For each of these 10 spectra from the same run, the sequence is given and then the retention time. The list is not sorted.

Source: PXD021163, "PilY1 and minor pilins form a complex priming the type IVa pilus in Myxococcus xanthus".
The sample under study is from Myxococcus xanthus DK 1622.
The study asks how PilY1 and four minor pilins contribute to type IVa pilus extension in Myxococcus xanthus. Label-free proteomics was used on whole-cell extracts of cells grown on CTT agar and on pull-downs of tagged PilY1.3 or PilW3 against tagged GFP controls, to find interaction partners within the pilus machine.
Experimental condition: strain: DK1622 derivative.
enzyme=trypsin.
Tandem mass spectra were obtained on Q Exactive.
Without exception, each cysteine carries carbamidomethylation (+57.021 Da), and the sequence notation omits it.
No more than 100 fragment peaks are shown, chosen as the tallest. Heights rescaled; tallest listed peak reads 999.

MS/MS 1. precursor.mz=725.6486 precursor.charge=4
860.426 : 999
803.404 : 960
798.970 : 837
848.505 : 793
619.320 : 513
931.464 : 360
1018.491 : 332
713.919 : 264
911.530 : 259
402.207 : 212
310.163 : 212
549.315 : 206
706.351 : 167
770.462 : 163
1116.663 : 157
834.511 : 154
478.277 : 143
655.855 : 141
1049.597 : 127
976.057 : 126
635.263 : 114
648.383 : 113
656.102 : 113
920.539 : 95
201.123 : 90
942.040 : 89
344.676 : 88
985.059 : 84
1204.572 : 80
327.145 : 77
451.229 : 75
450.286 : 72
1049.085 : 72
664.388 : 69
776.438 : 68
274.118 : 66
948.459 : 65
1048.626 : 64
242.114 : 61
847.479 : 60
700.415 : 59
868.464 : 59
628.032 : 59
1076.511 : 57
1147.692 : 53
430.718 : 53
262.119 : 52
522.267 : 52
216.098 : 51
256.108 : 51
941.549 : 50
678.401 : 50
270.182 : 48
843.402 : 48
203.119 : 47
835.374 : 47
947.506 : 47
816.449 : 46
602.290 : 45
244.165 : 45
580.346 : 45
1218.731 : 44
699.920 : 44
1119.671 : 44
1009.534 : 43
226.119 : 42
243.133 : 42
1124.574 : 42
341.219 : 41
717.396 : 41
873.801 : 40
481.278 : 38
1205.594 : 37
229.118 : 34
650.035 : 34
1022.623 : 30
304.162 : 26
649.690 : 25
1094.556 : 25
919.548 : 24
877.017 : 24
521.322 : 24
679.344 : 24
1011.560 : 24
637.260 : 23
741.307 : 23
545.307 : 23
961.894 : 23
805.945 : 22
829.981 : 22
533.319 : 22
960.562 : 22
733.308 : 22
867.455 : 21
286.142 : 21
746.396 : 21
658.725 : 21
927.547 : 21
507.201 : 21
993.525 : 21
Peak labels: y8 = 860.426 | y7 = 803.404 | b17(2+) = 798.970 | b18(2+) = 848.505 | y5 = 619.320 | y9 = 931.464 | y10 = 1018.491 | b15(2+) = 713.919 | y7(2+) = 402.207 | y5(2+) = 310.163 | b6 = 549.315 | y6 = 706.351 | b16(2+) = 770.462 | b11 = 1116.663 | b5 = 478.277 | b20-H2O(2+) = 976.057 | b7 = 648.383 | y6-H2O(2+) = 344.676 | b20(2+) = 985.059 | y11 = 1204.572 | y3 = 451.229 | a5 = 450.286 | b22(2+) = 1049.085 | b14(2+) = 664.388 | b8 = 776.438 | internal WS = 274.118 | internal GPS = 242.114 | b9 = 847.479 | b19(3+) = 628.032 | y8(2+) = 430.718 | y4 = 522.267 | internal SAG = 216.098 | internal WS-H2O = 256.108 | b19(2+) = 941.549 | b3 = 270.182 | y8-NH3 = 843.402 | y5-NH3 = 602.290 | y3(2+) = 226.119 | b4 = 341.219 | internal PGGVLG = 481.278 | y2 = 304.162 | a6 = 521.322 | b10 = 960.562
Assignment: VGLAHAVQALRPGGVLGVWSAGPSPAFER, very strong
Recorded at 86.2 min

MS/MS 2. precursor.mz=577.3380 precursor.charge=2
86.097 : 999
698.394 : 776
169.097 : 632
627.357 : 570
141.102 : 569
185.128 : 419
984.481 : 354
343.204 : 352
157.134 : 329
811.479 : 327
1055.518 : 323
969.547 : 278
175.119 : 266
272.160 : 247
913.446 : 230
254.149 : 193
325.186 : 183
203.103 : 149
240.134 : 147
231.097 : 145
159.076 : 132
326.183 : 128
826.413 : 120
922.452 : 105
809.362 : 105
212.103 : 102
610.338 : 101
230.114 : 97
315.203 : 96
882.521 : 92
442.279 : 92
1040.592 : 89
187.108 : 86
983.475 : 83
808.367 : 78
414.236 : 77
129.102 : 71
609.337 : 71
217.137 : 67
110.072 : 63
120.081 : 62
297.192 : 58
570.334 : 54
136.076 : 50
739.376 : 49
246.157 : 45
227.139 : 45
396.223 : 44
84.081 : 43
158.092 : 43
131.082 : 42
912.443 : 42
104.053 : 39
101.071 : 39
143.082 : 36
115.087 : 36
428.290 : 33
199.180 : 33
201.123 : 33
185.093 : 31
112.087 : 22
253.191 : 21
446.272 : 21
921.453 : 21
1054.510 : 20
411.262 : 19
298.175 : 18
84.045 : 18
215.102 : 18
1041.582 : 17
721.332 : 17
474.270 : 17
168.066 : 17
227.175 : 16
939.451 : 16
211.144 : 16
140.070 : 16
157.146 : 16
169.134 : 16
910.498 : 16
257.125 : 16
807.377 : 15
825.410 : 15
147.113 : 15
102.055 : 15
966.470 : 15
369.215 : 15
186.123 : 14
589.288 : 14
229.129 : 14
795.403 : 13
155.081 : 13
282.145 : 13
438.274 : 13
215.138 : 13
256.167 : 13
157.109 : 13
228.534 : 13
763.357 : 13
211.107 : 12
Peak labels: immonium L/I = 86.097 | y7 = 698.394 | internal PA = 169.097 | y6 = 627.357 | internal PA-CO = 141.102 | b2 = 185.128 | a2 = 157.134 | y10 = 969.547 | y1 = 175.119 | b3 = 272.160 | b3-H2O = 254.149 | b4-H2O = 325.186 | internal AS = 159.076 | y3-NH3 = 326.183 | internal ASA-H2O = 212.103 | internal ASA = 230.114 | y9 = 882.521 | y4 = 442.279 | y11 = 1040.592 | y5 = 570.334 | y2 = 246.157 | internal QVPA = 396.223 | y1-NH3 = 158.092 | internal AS-CO = 131.082 | immonium Q = 101.071 | immonium R-NH3 = 112.087 | immonium Q-NH3 = 84.045 | internal AGQ = 257.125 | y2-NH3 = 229.129 | b5-H2O = 438.274 | internal ALA = 256.167 | y1-H2O = 157.109
Assignment: IASALAGQVPAR, very strong
Recorded at 34.9 min

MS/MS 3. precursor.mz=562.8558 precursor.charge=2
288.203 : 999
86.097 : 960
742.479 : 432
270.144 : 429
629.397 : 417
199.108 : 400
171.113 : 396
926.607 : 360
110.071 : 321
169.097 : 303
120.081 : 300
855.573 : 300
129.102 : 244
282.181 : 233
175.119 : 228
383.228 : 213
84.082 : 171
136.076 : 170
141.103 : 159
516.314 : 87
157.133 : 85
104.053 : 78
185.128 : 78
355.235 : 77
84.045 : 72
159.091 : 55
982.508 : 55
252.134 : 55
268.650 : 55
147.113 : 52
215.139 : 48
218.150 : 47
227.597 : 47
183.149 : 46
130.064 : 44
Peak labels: y2 = 288.203 | immonium L/I = 86.097 | y6 = 742.479 | b3 = 270.144 | y5 = 629.397 | b2 = 199.108 | a2 = 171.113 | y8 = 926.607 | internal PA = 169.097 | y7 = 855.573 | internal PAL = 282.181 | y1 = 175.119 | b4 = 383.228 | internal PA-CO = 141.103 | y4 = 516.314 | internal AL-CO = 157.133 | internal AL = 185.128 | a4 = 355.235 | b3-H2O = 252.134
Assignment: TPALILLDLR, very strong
Recorded at 93.0 min

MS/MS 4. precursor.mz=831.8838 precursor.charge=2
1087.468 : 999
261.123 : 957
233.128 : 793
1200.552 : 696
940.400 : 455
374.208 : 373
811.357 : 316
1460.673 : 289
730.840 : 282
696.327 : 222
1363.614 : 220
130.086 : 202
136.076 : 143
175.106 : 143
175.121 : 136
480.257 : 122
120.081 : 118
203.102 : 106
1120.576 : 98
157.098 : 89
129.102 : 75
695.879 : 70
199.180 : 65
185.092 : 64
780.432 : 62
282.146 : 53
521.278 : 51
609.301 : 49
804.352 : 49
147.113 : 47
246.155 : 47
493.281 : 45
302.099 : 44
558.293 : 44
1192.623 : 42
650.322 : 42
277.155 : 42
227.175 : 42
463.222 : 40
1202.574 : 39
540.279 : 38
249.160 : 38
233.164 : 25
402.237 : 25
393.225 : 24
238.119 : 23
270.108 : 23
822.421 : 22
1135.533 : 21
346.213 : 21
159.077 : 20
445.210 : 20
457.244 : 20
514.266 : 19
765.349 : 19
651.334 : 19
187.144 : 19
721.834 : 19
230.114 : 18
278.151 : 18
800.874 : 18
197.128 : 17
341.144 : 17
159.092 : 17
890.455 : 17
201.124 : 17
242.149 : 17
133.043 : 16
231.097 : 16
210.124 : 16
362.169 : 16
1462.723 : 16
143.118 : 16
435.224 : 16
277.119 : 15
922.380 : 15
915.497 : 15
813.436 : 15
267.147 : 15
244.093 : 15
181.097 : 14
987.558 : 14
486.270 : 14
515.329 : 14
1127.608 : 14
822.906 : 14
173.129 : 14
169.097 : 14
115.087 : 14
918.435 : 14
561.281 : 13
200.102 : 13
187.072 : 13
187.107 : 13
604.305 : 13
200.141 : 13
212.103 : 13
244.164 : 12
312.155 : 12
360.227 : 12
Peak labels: y9 = 1087.468 | internal PY = 261.123 | internal PY-CO = 233.128 | y10 = 1200.552 | y8 = 940.400 | internal PYL = 374.208 | y7 = 811.357 | y12 = 1460.673 | y12(2+) = 730.840 | y6 = 696.327 | y11 = 1363.614 | immonium Y = 136.076 | a2 = 175.106 | y1 = 175.121 | y4 = 480.257 | immonium F = 120.081 | b2 = 203.102 | b2-H2O = 185.092 | b3-H2O = 282.146 | internal PYLF = 521.278 | y5 = 609.301 | y2 = 246.155 | b5-H2O = 558.293 | internal PYLFE = 650.322 | internal YL = 277.155 | b4 = 463.222 | internal YL-CO = 249.160 | y3 = 393.225 | b4-H2O = 445.210 | internal PYLFED = 765.349 | y12-H2O(2+) = 721.834 | internal TPY = 362.169 | a4 = 435.224 | internal FE = 277.119 | y8-H2O = 922.380
Assignment: TTPYLFEDSESFAR, very strong
Recorded at 68.3 min

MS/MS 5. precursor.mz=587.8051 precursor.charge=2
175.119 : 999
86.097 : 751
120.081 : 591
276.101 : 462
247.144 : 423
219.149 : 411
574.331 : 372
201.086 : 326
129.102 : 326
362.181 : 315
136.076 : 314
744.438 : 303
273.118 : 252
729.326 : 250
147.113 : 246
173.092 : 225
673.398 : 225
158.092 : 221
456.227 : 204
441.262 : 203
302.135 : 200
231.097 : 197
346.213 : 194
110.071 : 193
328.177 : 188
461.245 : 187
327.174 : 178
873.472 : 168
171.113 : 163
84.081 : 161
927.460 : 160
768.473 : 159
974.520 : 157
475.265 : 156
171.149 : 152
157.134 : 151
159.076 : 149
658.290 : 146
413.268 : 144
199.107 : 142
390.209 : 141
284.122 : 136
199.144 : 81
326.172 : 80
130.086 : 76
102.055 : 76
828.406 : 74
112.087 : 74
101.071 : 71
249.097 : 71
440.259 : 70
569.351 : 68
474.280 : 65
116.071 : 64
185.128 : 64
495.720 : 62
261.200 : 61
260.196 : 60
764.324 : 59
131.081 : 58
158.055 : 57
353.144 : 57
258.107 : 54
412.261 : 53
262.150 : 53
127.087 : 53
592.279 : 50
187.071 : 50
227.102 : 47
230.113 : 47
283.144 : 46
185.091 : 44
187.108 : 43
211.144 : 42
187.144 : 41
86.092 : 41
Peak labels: y1 = 175.119 | immonium L/I = 86.097 | y5 = 574.331 | b2 = 201.086 | y7 = 744.438 | a2 = 173.092 | y6 = 673.398 | y1-NH3 = 158.092 | b3 = 302.135 | y4 = 461.245 | y8 = 873.472 | y9 = 974.520 | y3 = 390.209 | b3-H2O = 284.122 | immonium E = 102.055 | immonium R-NH3 = 112.087 | immonium Q = 101.071 | y2 = 262.150
Assignment: AETEAVLAQSR, very strong
Recorded at 23.6 min

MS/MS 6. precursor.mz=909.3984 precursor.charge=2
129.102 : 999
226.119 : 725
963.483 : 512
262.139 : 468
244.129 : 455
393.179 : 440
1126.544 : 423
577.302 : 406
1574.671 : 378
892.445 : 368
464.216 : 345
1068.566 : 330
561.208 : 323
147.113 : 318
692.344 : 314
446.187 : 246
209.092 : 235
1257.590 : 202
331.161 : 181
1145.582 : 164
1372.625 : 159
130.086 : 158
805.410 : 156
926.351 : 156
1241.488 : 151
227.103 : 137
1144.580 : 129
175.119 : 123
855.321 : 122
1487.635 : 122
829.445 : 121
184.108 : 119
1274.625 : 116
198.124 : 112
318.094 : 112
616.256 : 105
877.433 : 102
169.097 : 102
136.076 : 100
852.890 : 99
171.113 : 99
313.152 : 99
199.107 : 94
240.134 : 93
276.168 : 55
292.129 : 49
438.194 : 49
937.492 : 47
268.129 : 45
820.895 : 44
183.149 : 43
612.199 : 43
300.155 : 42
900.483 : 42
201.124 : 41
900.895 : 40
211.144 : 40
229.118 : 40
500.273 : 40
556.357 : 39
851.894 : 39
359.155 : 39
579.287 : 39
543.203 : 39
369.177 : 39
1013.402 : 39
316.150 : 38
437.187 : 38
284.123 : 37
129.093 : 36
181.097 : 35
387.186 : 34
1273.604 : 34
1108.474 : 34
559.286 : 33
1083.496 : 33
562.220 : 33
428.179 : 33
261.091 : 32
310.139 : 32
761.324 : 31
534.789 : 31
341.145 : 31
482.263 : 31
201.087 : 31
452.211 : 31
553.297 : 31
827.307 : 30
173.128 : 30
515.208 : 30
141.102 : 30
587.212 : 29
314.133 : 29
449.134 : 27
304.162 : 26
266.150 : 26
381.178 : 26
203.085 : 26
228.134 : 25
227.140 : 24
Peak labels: y1-H2O = 129.102 | b2-H2O = 226.119 | y9 = 963.483 | y2 = 262.139 | b2 = 244.129 | y3 = 393.179 | y10 = 1126.544 | y5 = 577.302 | y14 = 1574.671 | y8 = 892.445 | y4 = 464.216 | b5 = 561.208 | y1 = 147.113 | b4 = 446.187 | y11 = 1257.590 | b3 = 331.161 | y12 = 1372.625 | y1-NH3 = 130.086 | y7 = 805.410 | b8 = 926.351 | b11 = 1241.488 | b2-NH3 = 227.103 | b7 = 855.321 | y13 = 1487.635 | internal SDD = 318.094 | immonium Y = 136.076 | b3-H2O = 313.152 | internal DLA = 300.155 | internal SI = 201.124 | parent-NH3(2+) = 900.895 | internal ID = 229.118 | y15(2+) = 851.894 | b5-H2O = 543.203 | b9 = 1013.402 | internal SID = 316.150 | internal ASID = 387.186 | b10-H2O = 1108.474 | y5-H2O = 559.286 | b4-H2O = 428.179 | internal SI-CO = 173.128 | b3-NH3 = 314.133 | internal SDDM = 449.134 | internal AM = 203.085
Assignment: DKSDDMYASIDLAMDK, very strong
Recorded at 62.8 min

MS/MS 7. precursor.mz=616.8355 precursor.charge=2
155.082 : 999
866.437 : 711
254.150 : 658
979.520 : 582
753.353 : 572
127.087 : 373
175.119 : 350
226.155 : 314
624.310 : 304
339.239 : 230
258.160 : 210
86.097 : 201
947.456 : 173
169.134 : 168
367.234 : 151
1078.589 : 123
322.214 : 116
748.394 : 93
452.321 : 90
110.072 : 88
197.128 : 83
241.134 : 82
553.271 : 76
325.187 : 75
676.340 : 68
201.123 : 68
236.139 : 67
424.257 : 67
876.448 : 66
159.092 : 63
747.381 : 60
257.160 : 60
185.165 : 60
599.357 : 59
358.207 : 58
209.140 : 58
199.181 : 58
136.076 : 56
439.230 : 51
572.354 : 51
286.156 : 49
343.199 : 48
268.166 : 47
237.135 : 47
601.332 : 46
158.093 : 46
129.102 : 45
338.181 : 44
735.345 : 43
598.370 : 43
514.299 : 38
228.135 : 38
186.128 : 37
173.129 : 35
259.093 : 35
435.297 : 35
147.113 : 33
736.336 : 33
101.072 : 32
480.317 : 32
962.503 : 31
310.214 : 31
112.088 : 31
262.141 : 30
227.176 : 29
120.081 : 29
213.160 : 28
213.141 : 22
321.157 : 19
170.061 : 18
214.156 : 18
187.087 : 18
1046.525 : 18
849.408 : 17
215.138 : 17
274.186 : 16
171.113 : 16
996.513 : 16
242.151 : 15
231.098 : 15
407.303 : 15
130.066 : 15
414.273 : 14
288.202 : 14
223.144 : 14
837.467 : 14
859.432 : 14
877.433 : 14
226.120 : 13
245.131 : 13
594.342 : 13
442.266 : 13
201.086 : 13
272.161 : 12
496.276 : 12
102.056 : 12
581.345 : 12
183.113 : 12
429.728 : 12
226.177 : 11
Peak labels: b2 = 155.082 | y7 = 866.437 | b3 = 254.150 | y8 = 979.520 | y6 = 753.353 | a2 = 127.087 | y1 = 175.119 | a3 = 226.155 | y5 = 624.310 | a4 = 339.239 | immonium L/I = 86.097 | internal PV-CO = 169.134 | b4 = 367.234 | y9 = 1078.589 | a5 = 452.321 | internal PV = 197.128 | y4 = 553.271 | b3-H2O = 236.139 | internal VL-CO = 185.165 | internal LL-CO = 199.181 | immonium Y = 136.076 | y3 = 439.230 | y1-NH3 = 158.093 | y2 = 338.181 | y6-H2O = 735.345 | b5 = 480.317 | y8-NH3 = 962.503 | internal PVL = 310.214 | immonium R-NH3 = 112.088 | internal LL = 227.176 | internal VL = 213.160 | y2-NH3 = 321.157 | y7-NH3 = 849.408 | internal EA = 201.086 | immonium E = 102.056
Assignment: GPVLLEANTYR, very strong
Recorded at 48.6 min

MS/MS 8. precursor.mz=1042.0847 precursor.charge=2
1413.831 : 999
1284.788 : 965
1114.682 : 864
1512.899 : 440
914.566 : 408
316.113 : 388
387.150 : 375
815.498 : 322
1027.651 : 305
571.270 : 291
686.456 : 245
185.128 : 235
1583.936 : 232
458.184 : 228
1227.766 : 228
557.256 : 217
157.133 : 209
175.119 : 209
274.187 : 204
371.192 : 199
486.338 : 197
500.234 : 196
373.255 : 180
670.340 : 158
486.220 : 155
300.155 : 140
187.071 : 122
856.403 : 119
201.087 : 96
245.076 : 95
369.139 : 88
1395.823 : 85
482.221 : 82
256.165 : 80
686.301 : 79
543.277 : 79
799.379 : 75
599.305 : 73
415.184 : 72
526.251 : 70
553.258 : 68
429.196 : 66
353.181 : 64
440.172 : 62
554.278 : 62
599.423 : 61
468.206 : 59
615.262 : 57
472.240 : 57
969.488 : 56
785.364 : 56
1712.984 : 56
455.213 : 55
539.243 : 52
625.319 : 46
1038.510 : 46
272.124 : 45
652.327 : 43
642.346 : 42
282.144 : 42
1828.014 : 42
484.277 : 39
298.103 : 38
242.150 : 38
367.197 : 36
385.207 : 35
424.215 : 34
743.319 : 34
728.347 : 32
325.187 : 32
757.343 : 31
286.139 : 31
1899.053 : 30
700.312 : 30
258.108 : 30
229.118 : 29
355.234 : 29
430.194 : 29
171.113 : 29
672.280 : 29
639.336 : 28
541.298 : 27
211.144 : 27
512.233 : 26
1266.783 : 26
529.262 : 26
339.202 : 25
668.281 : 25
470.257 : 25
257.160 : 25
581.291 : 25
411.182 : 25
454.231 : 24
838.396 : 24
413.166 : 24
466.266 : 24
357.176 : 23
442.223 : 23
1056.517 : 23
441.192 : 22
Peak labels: y13 = 1413.831 | y12 = 1284.788 | y10 = 1114.682 | y14 = 1512.899 | y8 = 914.566 | internal ADE = 316.113 | internal ADEA = 387.150 | y7 = 815.498 | y9 = 1027.651 | b6 = 571.270 | y6 = 686.456 | b2 = 185.128 | y15 = 1583.936 | y11 = 1227.766 | a2 = 157.133 | y1 = 175.119 | y2 = 274.187 | b4 = 371.192 | y4 = 486.338 | b5 = 500.234 | y3 = 373.255 | b7 = 670.340 | internal IAD = 300.155 | internal AD = 187.071 | b9 = 856.403 | internal EA = 201.087 | internal DE = 245.076 | y13-H2O = 1395.823 | b5-H2O = 482.221 | b3 = 256.165 | a6 = 543.277 | b8 = 799.379 | internal DEAV = 415.184 | b6-H2O = 553.258 | internal IADE = 429.196 | b4-H2O = 353.181 | y5 = 599.423 | a5 = 472.240 | b10 = 969.488 | y16 = 1712.984 | b11-H2O = 1038.510 | b7-H2O = 652.327 | a7 = 642.346 | y17 = 1828.014 | internal ADE-H2O = 298.103 | internal VEG = 286.139 | y18 = 1899.053 | internal VE = 229.118 | internal AV = 171.113 | y12-H2O = 1266.783 | y2-NH3 = 257.160 | b9-H2O = 838.396 | internal AVEG = 357.176 | b11 = 1056.517
Assignment: AIADEAVEGLSLVESILVVR, very strong
Recorded at 119.6 min

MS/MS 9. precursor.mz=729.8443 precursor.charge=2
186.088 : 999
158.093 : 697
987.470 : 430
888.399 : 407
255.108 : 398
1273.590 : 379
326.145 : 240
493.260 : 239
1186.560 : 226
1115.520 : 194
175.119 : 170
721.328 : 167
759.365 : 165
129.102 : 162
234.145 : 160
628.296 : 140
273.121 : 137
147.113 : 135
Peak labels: b2 = 186.088 | a2 = 158.093 | y9 = 987.470 | y8 = 888.399 | b3-H2O = 255.108 | y12 = 1273.590 | b4-H2O = 326.145 | y5 = 493.260 | y11 = 1186.560 | y10 = 1115.520 | parent-NH3(2+) = 721.328 | y7 = 759.365 | y1-H2O = 129.102 | y2 = 234.145 | y12-H2O(2+) = 628.296 | b3 = 273.121 | y1 = 147.113
Assignment: NASAQVEHEASTSK, very strong
Recorded at 9.6 min

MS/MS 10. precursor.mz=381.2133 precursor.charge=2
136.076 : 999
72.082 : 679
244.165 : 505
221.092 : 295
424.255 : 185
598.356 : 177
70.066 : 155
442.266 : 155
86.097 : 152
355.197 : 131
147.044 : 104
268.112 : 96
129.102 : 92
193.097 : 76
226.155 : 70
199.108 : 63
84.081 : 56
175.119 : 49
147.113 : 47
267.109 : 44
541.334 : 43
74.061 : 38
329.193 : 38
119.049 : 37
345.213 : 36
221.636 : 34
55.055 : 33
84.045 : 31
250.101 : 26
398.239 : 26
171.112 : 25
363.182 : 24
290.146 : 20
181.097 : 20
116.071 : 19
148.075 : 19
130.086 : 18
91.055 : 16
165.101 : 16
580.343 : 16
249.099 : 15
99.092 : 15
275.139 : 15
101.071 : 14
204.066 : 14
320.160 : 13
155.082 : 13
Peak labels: immonium Y = 136.076 | immonium V = 72.082 | y2 = 244.165 | b2 = 221.092 | y4-H2O = 424.255 | y6 = 598.356 | immonium P = 70.066 | y4 = 442.266 | internal GVPT = 355.197 | y1-H2O = 129.102 | a2 = 193.097 | y2-H2O = 226.155 | internal PT = 199.108 | immonium K-NH3 = 84.081 | y1 = 147.113 | y5 = 541.334 | immonium T = 74.061 | y3 = 345.213 | y4(2+) = 221.636 | internal PT-CO = 171.112 | internal PT-H2O = 181.097 | y1-NH3 = 130.086 | y6-H2O = 580.343 | b3 = 320.160
Assignment: YGVPTPK, very strong
Recorded at 23.5 min